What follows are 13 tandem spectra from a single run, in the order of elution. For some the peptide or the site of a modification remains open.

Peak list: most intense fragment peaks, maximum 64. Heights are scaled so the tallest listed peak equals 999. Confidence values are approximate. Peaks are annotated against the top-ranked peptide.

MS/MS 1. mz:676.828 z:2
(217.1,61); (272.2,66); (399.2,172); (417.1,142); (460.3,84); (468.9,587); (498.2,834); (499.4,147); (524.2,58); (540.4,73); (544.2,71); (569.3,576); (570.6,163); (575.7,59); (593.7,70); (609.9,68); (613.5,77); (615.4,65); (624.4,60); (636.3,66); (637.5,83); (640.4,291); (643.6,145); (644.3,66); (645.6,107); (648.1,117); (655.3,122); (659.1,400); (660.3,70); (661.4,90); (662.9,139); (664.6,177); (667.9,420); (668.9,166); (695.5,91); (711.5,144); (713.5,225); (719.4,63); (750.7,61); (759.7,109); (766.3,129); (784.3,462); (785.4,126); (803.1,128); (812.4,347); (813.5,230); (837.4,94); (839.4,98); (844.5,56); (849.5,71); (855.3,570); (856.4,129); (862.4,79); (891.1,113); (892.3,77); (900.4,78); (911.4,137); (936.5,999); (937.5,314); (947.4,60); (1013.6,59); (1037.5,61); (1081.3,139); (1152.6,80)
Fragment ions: y2 +PR = 272.2; y4 +PE = 498.2; y5 +A = 569.3; y6 +A = 640.4; y7 +A = 711.5; y8 +Q = 839.4; y9 +P = 936.5; y9++ = 468.9; y11 +SE = 1152.6; b4 = 417.1; b7 +PQA = 713.5; b8 +A = 784.3; b9 +A = 855.3; b11 +PE = 1081.3; b4-H2O = 399.2; b6-H2O = 624.4; b8-H2O = 766.3; b9-H2O = 837.4; precursor-H2O++ = 667.9; y4 isotope = 499.4; b8 isotope = 785.4; b9 isotope = 856.4; y9 isotope = 937.5
Possible identities:
  AESEPQAAAPEPR	very strong
Chemical formula: C56H89N17O22; Observed mass: 1351.641 Da

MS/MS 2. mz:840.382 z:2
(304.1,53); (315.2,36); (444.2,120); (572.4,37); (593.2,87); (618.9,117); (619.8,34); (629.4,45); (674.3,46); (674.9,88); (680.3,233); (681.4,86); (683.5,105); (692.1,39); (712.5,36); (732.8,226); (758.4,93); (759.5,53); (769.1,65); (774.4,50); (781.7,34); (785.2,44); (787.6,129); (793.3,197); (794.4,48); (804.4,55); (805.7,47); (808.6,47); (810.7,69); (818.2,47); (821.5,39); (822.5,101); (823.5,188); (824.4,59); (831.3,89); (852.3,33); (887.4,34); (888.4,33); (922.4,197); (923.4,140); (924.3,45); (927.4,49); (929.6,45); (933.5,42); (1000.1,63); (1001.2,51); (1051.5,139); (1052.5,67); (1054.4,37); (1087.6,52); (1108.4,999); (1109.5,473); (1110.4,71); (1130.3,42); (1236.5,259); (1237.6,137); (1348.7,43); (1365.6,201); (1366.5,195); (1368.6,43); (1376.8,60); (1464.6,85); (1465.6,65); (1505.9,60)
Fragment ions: y2 +ER = 304.1; y4 +C[Carbamidomethyl]E = 593.2; y5 +S = 680.3; y6 +L = 793.3; y7 +E = 922.4; y8 +E = 1051.5; y9 +G = 1108.4; y10 +K = 1236.5; y10++ = 618.9; y11 +E = 1365.6; y11++ = 683.5; y12 +V = 1464.6; y12++ = 732.8; b3 +[Carbamidomethyl]-SAV = 315.2; b4 +E = 444.2; b5 +K = 572.4; b6 +G = 629.4; b7 +E = 758.4; b8 +E = 887.4; b10 +LS = 1087.6; precursor-H2O++ = 831.3; y5 isotope = 681.4; b7 isotope = 759.5; y6 isotope = 794.4; y7 isotope = 923.4; y8 isotope = 1052.5; y9 isotope = 1109.5; y10 isotope = 1237.6; y11 isotope = 1366.5; y12 isotope = 1465.6
Possible identities:
  [Carbamidomethyl]-SAVEKGEELSC[Carbamidomethyl]EER	moderate
Observed mass: 1678.749 Da

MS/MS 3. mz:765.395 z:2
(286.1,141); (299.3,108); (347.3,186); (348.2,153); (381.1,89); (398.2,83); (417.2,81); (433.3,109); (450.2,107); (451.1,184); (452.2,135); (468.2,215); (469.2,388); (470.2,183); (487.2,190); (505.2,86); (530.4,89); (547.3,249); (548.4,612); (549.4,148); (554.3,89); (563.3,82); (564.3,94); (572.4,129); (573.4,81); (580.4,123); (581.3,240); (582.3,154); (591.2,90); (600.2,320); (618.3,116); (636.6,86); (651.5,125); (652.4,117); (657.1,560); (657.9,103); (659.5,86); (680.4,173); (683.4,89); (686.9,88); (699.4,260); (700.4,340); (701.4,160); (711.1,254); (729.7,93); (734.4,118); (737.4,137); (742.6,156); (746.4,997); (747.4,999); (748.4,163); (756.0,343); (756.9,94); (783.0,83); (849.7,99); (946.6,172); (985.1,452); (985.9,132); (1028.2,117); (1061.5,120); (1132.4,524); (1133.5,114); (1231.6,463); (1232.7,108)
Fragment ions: y10 = 946.6; y11 +D = 1061.5; y12 +A = 1132.4; y13 +V = 1231.6; y14++ +K = 680.4; b2 +[Carbamidomethyl]-IK = 299.3; b3 +V = 398.2; b4 +A = 469.2; b6 +DD = 699.4; b13++ = 657.1; precursor-H2O++ = 756.0; y12 isotope = 1133.5; y13 isotope = 1232.7
Possible identities:
  [Carbamidomethyl]-IKVADDEAEAAAAAK	strong
Chemical formula: C64H108N18O25; Observed mass: 1528.775 Da

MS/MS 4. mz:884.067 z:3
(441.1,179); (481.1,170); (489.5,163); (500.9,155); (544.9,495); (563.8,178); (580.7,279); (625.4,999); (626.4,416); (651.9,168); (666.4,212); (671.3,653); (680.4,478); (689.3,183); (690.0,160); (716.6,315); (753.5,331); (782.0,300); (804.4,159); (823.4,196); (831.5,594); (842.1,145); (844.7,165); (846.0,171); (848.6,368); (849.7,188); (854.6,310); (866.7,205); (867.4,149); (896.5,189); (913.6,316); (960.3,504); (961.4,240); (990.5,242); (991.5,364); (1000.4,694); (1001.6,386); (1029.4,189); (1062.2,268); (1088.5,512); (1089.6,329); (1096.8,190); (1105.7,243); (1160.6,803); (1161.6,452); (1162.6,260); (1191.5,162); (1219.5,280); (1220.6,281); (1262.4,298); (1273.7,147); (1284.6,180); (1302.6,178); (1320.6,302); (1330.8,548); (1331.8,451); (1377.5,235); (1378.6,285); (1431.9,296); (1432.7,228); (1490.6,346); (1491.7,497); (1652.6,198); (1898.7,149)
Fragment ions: y7 = 625.4; y8 +K = 753.5; y9 +C[Carbamidomethyl] = 913.6; y10 +S = 1000.4; y10++ = 500.9; y11 +C[Carbamidomethyl] = 1160.6; y12 +L = 1273.7; y13 +G = 1330.8; y14 +T = 1431.9; y14++ = 716.6; y15++ +M = 782.0; y16++ +Q = 846.0; y18++ +C[Carbamidomethyl]E = 990.5; y20++ +DD = 1105.7; b6 = 671.3; b8 +C[Carbamidomethyl]E = 960.3; b9 +Q = 1088.5; b9++ = 544.9; b10 +M = 1219.5; b11 +T = 1320.6; b12 +G = 1377.5; b12++ = 689.3; b13 +L = 1490.6; b18++ = 1062.2; y9-NH3 = 896.5; b11-H2O = 1302.6; b12-H2O++ = 680.4; a10 = 1191.5; y7 isotope = 626.4; b8 isotope = 961.4; y10 isotope = 1001.6; b9 isotope = 1089.6; y11 isotope = 1161.6; y13 isotope = 1331.8
Possible identities:
  [Carbamidomethyl]-GAVRDDC[Carbamidomethyl]EQMTGLC[Carbamidomethyl]SC[Carbamidomethyl]KPGVAGPK	weak
Observed mass: 2649.179 Da

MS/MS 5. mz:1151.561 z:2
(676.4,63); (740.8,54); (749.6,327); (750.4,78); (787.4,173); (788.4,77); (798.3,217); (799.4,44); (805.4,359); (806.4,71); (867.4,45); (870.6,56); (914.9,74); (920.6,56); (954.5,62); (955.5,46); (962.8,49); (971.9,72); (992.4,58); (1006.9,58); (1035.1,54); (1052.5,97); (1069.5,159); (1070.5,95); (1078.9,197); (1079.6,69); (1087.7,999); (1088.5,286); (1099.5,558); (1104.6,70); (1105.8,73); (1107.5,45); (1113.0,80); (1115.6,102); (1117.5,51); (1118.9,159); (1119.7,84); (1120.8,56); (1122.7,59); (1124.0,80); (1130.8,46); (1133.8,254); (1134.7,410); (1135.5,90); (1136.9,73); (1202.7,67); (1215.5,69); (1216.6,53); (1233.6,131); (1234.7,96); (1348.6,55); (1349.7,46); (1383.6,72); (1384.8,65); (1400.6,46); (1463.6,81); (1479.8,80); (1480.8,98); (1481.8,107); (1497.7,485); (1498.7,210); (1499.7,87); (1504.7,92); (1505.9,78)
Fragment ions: y7 = 676.4; y8 +E = 805.4; y9 +D = 920.6; y11 +LA = 1104.6; y12 +E = 1233.6; y13 +D = 1348.6; y14 +R = 1504.7; b6 = 798.3; b7 +R = 954.5; b8 +D = 1069.5; b12 = 1497.7; b12++ = 749.6; y8-H2O = 787.4; y12-H2O = 1215.5; b8-NH3 = 1052.5; b6 isotope = 799.4; y8 isotope = 806.4; b7 isotope = 955.5; b8 isotope = 1070.5; y12 isotope = 1234.7; y13 isotope = 1349.7; b12 isotope = 1498.7; y14 isotope = 1505.9
Possible identities:
  [Carbamidomethyl]-RQAQQERDELADEIANSSGK	moderate
  RQAQQE[Carbamidomethyl]RDELADEIANSSGK	very weak
Positional isomers that this scan does not fully resolve.
Observed mass: 2301.107 Da

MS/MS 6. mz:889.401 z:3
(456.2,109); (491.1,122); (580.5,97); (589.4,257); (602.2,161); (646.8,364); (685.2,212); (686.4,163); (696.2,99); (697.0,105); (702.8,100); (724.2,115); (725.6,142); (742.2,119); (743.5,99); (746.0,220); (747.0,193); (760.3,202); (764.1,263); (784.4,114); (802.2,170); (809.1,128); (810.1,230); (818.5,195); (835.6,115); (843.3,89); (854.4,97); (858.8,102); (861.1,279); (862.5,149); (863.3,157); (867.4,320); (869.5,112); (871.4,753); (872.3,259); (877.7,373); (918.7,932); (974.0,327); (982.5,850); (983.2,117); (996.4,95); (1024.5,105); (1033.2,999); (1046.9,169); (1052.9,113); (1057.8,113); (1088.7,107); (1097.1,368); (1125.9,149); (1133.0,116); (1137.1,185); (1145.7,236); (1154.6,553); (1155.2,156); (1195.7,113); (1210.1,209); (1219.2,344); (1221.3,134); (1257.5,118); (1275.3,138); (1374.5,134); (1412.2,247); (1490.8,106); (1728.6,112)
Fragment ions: y5 = 580.5; y12++ = 646.8; y13++ +V = 696.2; y14 +V = 1490.8; y14++ = 746.0; y16++ +TE = 861.1; y17++ +D = 918.7; y18++ +Q = 982.5; y19++ +T = 1033.2; y20++ +Q = 1097.1; y21++ +D = 1154.6; y22++ +E = 1219.2; b5 = 602.2; b11 = 1275.3; b12 +V = 1374.5; b4-H2O = 456.2; b6-H2O = 685.2; b11-H2O = 1257.5
Possible identities:
  [Carbamidomethyl]-DGEDQTQDTEVVDTRPAGDGTFQK	weak
  D[Carbamidomethyl]GEDQTQDTEVVDTRPAGDGTFQK	very weak
  DGE[Carbamidomethyl]DQTQDTEVVDTRPAGDGTFQK	very weak
Positional isomers that this scan does not fully resolve.
Observed mass: 2665.181 Da

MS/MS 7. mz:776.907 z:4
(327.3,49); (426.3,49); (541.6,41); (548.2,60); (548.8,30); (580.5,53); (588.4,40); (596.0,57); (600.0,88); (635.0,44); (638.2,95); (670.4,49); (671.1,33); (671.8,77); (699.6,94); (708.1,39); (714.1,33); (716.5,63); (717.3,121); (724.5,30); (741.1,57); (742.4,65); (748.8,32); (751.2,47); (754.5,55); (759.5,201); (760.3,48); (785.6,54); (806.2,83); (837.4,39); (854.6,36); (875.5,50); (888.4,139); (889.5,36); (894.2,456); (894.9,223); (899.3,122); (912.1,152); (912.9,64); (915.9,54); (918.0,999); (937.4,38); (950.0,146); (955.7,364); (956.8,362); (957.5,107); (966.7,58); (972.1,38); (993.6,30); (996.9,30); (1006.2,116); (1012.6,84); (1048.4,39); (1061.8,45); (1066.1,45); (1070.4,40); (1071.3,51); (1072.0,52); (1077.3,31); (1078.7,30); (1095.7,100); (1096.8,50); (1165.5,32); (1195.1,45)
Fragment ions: -
Possible identities: no peptide assigned
Observed mass: 3103.599 Da

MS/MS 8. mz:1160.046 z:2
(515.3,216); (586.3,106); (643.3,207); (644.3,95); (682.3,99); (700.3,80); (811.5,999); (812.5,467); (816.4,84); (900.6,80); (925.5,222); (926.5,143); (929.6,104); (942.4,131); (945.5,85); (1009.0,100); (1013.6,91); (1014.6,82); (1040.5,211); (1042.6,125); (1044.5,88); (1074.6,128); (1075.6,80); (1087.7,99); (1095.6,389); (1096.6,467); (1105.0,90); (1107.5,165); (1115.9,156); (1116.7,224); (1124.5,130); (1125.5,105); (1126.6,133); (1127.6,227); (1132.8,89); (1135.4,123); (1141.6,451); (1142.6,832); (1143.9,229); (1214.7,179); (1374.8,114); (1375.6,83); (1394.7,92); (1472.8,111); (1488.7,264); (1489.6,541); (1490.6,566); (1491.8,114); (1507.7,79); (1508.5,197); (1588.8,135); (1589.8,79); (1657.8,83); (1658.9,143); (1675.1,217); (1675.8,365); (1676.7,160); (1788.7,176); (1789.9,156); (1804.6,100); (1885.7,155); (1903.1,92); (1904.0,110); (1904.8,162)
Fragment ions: y4 = 515.3; y5 +Q = 643.3; y7 +PA = 811.5; y8 +N = 925.5; y9 +N[Deamidated] = 1040.5; y10 +S = 1127.6; y11 +S = 1214.7; y12 +C[Carbamidomethyl] = 1374.8; y13 +D = 1489.6; y14 +V = 1588.8; y15 +S = 1675.8; y16 +L = 1788.7; b5 = 644.3; b8 +SVD = 945.5; b12 = 1394.7; b13 +N = 1508.5; b16 +PAQ = 1804.6; y15-H2O = 1657.8; b13-H2O = 1490.6; b17-H2O = 1885.7; y7 isotope = 812.5; y8 isotope = 926.5; y12 isotope = 1375.6; b13-H2O isotope = 1491.8; y14 isotope = 1589.8; y16 isotope = 1789.9
Possible identities:
  C[Carbamidomethyl]QEILSVDC[Carbamidomethyl]SSN[Deamidated]NPAQVQLR	weak
  C[Carbamidomethyl]QEILSVDC[Carbamidomethyl]SSNN[Deamidated]PAQVQLR	weak
Positional isomers that this scan does not fully resolve.
Observed mass: 2318.077 Da

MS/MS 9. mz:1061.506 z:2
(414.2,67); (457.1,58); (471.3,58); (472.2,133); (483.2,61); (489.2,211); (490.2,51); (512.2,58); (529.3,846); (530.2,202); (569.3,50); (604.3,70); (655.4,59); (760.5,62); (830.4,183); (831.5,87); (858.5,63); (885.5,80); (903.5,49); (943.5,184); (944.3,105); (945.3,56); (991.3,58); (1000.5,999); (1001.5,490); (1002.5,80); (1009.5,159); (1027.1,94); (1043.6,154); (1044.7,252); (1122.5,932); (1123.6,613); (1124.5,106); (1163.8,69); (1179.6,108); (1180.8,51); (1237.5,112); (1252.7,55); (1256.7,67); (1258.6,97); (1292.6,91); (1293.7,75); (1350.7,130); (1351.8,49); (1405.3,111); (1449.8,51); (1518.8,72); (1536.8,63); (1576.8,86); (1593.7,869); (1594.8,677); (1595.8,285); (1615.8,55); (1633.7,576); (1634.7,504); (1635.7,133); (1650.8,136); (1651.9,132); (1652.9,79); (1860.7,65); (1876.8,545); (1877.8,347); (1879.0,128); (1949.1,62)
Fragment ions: y4 = 489.2; y5 +D = 604.3; y7 +LI = 830.4; y9 +YE = 1122.5; y10 +D = 1237.5; y11 +I = 1350.7; y12 +V = 1449.8; y13 +S = 1536.8; y14 +G = 1593.7; b3 +[Carbamidomethyl]-RAE = 414.2; b4 +D = 529.3; b8 = 885.5; b9 +D = 1000.5; b11 +YE = 1292.6; b14 +LID = 1633.7; b16 +QD = 1876.8; y4-H2O = 471.3; y4-NH3 = 472.2; y14-NH3 = 1576.8; b4-NH3 = 512.2; b5-NH3 = 569.3; b6-H2O = 655.4; b14-H2O = 1615.8; y4 isotope = 490.2; b4 isotope = 530.2; y7 isotope = 831.5; b9 isotope = 1001.5; y9 isotope = 1123.6; b11 isotope = 1293.7; y11 isotope = 1351.8; y14 isotope = 1594.8; b14 isotope = 1634.7; b16 isotope = 1877.8
Possible identities:
  [Carbamidomethyl]-RAEDGSVIDYELIDQDAR	weak
  RAE[Carbamidomethyl]DGSVIDYELIDQDAR	very weak
Positional isomers that this scan does not fully resolve.
Observed mass: 2120.997 Da

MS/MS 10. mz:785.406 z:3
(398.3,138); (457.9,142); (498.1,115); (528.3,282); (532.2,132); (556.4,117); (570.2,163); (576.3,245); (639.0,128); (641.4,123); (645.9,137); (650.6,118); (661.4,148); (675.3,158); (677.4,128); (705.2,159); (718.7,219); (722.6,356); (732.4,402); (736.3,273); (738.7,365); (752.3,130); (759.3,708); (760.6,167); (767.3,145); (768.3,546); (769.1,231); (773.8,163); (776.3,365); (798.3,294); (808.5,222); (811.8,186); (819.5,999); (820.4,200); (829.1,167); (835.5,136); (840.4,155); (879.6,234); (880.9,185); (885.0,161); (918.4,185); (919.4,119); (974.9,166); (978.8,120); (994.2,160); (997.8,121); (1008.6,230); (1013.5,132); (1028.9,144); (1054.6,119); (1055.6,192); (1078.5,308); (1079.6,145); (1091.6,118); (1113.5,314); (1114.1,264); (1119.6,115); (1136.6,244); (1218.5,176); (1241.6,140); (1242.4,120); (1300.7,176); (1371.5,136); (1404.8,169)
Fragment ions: y5 = 661.4; y6 +F = 808.5; y7 +A = 879.6; y8 +E = 1008.6; y9 +Q = 1136.6; y10++ +Y = 650.6; y11+++ +A = 457.9; y19++ = 1113.5; b4 = 398.3; b6 +DQ = 641.4; b10 = 1055.6; b10++ = 528.3; b11 +Y = 1218.5; b13++ +QE = 738.7; y9-NH3 = 1119.6
Possible identities:
  KGIVDQSQQAYQEAFEISK[Carbamidomethyl]K	weak
  KGIVDQSQQAYQEAFE[Carbamidomethyl]ISKK	very weak
  KGIVDQSQQAYQEAFEISKK[Carbamidomethyl]	very weak
Positional isomers that this scan does not fully resolve.
Observed mass: 2353.196 Da

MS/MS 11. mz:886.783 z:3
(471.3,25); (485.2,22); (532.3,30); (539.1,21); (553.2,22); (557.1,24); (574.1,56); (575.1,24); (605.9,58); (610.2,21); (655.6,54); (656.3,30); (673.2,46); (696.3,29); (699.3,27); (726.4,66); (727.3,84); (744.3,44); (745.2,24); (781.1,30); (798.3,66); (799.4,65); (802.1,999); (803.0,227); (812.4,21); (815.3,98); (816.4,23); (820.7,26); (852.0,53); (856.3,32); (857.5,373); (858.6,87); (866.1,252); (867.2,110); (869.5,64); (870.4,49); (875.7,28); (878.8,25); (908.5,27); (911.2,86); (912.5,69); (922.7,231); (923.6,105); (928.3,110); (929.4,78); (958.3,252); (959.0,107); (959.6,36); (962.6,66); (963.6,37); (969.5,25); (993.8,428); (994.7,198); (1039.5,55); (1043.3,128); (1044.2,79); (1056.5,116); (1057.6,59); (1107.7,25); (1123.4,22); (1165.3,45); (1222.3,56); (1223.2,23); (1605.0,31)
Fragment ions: y4 = 532.3; y10++ = 605.9; y14++ = 802.1; y15++ +Q = 866.1; y16++ +L = 922.7; y17++ +A = 958.3; y18++ +A = 993.8; y19++ +V = 1043.3; y20++ +E = 1107.7; y22++ +DN = 1222.3; b5 = 574.1; b6 +V = 673.2; b7 +A = 744.3; b9 +AL = 928.3; b10 +Q = 1056.5; b7-H2O = 726.4; b7-NH3 = 727.3; b8-NH3 = 798.3; b9-NH3 = 911.2; b10-NH3 = 1039.5; b5 isotope = 575.1; b7 isotope = 745.2; b9 isotope = 929.4; b10 isotope = 1057.6
Possible identities:
  [Carbamidomethyl]-GTDNEVAALQPPVVQLHEGNPYPR	weak
  GTD[Carbamidomethyl]NEVAALQPPVVQLHEGNPYPR	very weak
Positional isomers that this scan does not fully resolve.
Observed mass: 2657.327 Da

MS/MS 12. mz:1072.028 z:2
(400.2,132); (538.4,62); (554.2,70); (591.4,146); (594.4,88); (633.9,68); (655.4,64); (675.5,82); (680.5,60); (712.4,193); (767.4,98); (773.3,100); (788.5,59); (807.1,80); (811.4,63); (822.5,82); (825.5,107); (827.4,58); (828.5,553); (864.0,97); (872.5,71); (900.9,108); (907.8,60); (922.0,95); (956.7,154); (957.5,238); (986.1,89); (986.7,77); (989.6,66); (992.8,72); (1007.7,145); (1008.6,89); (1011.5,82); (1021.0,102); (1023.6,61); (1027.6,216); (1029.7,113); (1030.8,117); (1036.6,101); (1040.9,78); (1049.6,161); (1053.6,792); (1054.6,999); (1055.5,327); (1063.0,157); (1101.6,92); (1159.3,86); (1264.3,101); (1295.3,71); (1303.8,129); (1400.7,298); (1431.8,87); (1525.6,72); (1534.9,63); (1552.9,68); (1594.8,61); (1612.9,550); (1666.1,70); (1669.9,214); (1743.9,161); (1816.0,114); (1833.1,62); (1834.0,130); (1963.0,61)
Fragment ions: y6 = 712.4; y7 +L = 825.5; y12 = 1400.7; y14 +PD = 1612.9; y14++ = 807.1; y15 +M = 1743.9; y15++ = 872.5; y16++ +V = 922.0; y17++ +A = 957.5; b4 = 400.2; b13 = 1431.8; b17 = 1834.0; y14-H2O = 1594.8; b17-H2O = 1816.0; precursor-H2O++ = 1063.0
Possible identities:
  [Carbamidomethyl]-ATAVMPDGQFKDLSLSDYK	moderate
Observed mass: 2142.041 Da

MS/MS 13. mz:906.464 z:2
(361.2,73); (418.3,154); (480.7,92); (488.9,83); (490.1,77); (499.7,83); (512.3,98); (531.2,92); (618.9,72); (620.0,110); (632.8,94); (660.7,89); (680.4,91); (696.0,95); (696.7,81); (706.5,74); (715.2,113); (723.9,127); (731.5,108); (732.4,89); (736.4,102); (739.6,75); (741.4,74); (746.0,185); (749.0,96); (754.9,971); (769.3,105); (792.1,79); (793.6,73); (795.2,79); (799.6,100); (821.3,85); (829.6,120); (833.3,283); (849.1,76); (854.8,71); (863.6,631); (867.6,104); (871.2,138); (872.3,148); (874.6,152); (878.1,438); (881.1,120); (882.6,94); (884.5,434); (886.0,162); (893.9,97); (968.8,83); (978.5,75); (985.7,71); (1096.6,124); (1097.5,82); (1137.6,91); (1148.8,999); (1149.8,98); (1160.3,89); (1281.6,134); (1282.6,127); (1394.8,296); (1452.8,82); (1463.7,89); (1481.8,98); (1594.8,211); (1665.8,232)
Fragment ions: y4 = 418.3; y8 = 829.6; y9 +R = 985.7; y10 +Y = 1148.8; y14++ = 754.9; b12 = 1281.6; b13 +L = 1394.8; b14 +S = 1481.8; b14++ = 741.4; b15 +L = 1594.8; b16 +A = 1665.8; b14-H2O = 1463.7; b6-H2O or y5 = 531.2; y10 isotope = 1149.8; b12 isotope = 1282.6
Possible identities:
  TSDTSGDYRNALLSLAK	very strong
Chemical formula: C76H126N22O29; Observed mass: 1810.913 Da

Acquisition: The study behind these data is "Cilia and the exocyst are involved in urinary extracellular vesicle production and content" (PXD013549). The sample originates from Canis lupus familiaris. The study asks how the exocyst subunit Exoc5, needed for ciliogenesis, affects the number and protein content of extracellular vesicles released by kidney tubule (MDCK) cells. Vesicles from control, Exoc5 knockdown and EXOC5 overexpressing MDCK cells, each in triplicate, were analysed by shotgun proteomics. Conditions of this sample: strain: MDCK; material: extracellular vesicles from conditioned medium; medium: MEM with 5% exosome-depleted FBS; extract: ultracentrifugation pellet, tryptic digest. The proteins underwent trypsin digestion. Acquisition instrument: LTQ Orbitrap Elite. MS2 resolution: low (0.5 m/z tolerance).